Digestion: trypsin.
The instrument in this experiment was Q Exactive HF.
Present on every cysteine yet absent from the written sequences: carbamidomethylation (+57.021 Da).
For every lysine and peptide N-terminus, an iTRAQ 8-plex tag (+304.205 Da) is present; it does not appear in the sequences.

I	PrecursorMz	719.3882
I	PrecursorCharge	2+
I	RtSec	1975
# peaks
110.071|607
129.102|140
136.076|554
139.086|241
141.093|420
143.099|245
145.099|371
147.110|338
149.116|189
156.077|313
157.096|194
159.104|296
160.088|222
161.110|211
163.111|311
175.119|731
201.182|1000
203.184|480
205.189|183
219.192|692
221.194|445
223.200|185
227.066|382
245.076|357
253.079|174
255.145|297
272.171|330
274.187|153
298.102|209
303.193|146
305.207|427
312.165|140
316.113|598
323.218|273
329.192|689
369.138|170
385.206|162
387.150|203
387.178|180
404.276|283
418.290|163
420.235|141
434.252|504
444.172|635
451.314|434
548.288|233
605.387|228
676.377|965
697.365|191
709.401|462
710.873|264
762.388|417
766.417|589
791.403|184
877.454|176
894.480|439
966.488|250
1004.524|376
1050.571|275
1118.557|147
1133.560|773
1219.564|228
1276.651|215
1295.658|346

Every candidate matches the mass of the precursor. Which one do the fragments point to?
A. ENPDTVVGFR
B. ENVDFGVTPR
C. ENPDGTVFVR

Answer: B

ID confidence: confident
Peak assignments: {"y1": 175.12, "y2-17": 255.15, "y2": 272.17, "b1": 434.25, "b2": 548.29, "y6": 676.38, "parent-17^2+": 710.87, "b4": 762.39, "y7": 791.40, "b6": 966.49, "y9": 1004.52}